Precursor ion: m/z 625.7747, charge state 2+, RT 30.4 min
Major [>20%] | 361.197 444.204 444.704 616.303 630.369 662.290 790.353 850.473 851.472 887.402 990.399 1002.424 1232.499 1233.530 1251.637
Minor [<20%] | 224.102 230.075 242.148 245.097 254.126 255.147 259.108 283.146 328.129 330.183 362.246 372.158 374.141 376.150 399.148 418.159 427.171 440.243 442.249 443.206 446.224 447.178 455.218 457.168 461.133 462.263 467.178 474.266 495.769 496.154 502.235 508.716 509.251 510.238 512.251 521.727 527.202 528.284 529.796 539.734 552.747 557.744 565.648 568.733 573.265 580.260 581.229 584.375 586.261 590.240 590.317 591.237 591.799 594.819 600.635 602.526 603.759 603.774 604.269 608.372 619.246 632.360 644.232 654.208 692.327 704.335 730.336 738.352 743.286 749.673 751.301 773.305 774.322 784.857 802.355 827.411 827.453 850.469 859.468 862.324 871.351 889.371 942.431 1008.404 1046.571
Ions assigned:
mz,ion
361.20,y_2 +WR
662.29,y_5 +ADD
790.35,y_6 +Q
887.40,y_7 +P
444.20,y_7 2+
1002.42,y_8 +D
444.70,y_7 2+ 13C
Best candidate: TFDPQADDWR
Confidence: 99%
Modified residues: none
Calculated monoisotopic mass: 1249.5364 Da
Protein match: FecR family protein (CCNA_01188, A0A0H3C6Q0)
Organism: Caulobacter vibrioides
Order not shown by the fragments: T1-F2, A6-D8, W9-R10

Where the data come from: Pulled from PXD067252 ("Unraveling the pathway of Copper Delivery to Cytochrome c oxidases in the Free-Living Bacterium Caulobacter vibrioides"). Source species: Caulobacter vibrioides NA1000. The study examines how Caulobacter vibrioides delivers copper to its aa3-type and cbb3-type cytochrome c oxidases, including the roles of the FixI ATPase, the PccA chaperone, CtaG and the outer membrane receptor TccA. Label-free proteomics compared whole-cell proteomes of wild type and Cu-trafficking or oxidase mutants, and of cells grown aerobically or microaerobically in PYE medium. Experimental condition: strain: NA1000; material: whole cells. Enzyme used for proteolysis: trypsin. The peptides were measured on timsTOF Pro.